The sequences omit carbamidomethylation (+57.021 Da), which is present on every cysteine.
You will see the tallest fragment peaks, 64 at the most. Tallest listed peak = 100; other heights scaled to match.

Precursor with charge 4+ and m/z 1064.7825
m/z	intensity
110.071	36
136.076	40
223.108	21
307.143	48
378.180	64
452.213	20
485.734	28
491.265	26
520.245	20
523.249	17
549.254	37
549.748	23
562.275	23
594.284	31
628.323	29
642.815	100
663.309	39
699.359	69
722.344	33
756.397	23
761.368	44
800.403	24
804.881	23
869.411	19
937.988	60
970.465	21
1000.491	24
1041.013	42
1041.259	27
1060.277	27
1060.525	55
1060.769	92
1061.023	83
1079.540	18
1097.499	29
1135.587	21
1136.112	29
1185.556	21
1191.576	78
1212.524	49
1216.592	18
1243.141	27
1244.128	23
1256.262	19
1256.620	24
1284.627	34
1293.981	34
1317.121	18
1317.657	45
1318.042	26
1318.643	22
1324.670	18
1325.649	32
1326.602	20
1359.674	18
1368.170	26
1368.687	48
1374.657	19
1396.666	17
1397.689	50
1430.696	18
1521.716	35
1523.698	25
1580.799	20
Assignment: PPQEAAQFTSQVIILNHPGQISAGYSPVIDCHTAHIACK
Probability: 0.99
Mods: only the fixed ones
Monoisotopic mass: 4255.0943 Da
Mass error: +1.6 ppm
Bond coverage: 24 of 38
Protein: Elongation factor 1-alpha 2 (EEF1A2, Q05639)
Protein's organism: Homo sapiens
Residues whose order the peaks leave open: P1-E4, S10-Q11, N16-H17, P18-I21, S22-G24, P27-V28, C31-H32, C38-K39
Fragment ions: [(1060.769, "prec-NH3 4+ iso1"), (1061.023, "prec-NH3 4+ iso2"), (1191.576, "y22 2+"), (699.359, "y6"), (378.180, "y3"), (937.988, "b17 2+"), (1060.525, "prec-NH3 4+"), (1397.689, "b13"), (1212.524, "y10"), (307.143, "y2"), (761.368, "y13 2+"), (136.076, "imm Y"), (663.309, "y11 2+"), (549.254, "y9 2+"), (110.071, "imm H"), (1521.716, "y13"), (1284.627, "b12"), (722.344, "b7"), (594.284, "b6"), (628.323, "y5"), (1097.499, "y9"), (1243.141, "b24 2+"), (1060.277, "prec-H2O 4+"), (1368.170, "b26 2+"), (491.265, "y4"), (1256.620, "a12"), (800.403, "y7"), (804.881, "y14 2+"), (1185.556, "b11"), (970.465, "b9"), (1135.587, "b21 2+"), (452.213, "b4"), (869.411, "b8"), (1359.674, "b26-NH3 2+"), (1317.121, "y24 2+"), (1324.670, "b25 2+"), (523.249, "b5")]

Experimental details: The sample comes from Homo sapiens. Recorded for this sample: material: cell line; strain: OVCA433. Tandem mass spectra were obtained by HCD.